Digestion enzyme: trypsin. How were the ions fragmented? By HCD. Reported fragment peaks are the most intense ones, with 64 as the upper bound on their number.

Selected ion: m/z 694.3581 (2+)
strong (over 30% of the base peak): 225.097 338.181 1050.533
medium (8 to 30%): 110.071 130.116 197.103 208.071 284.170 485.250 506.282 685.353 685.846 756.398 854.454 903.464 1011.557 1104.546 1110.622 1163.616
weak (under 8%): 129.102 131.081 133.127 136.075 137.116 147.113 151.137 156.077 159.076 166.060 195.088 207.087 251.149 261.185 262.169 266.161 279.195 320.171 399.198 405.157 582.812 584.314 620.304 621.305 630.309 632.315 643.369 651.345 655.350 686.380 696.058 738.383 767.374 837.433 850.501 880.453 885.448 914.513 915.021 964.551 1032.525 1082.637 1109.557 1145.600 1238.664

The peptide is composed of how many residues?
The peptide is 12 residues long.

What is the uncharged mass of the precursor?
1386.702 Da = 2 × (m/z − 1.00728).

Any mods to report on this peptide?
None.

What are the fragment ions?
225.097 is b2, 338.181 is b3, 1050.533 is y9, 1163.616 is y10, 284.170 is y2, 903.464 is y8, 756.398 is y7, 685.846 is precursor-NH3(2+), 485.250 is b4, 110.071 is imm. H, 197.103 is a2, 685.353 is precursor-H2O(2+), 1104.546 is b10, 1032.525 is y9-H2O, 655.350 is y6, 266.161 is y2-H2O, 129.102 is y1-H2O, 632.315 is b5, 584.314 is y5, 320.171 is b3-H2O, 147.113 is y1, 621.305 is b11(2+), 885.448 is y8-H2O, 1145.600 is y10-H2O, 207.087 is b2-H2O, 251.149 is int. HL, 399.198 is y3, 738.383 is y7-H2O

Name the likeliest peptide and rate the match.
SHLFFTAGKDHK (99%)

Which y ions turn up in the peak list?
y1, y2, y3, y5, y6, y7, y8, y9 and y10.

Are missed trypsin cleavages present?
1 (after K9).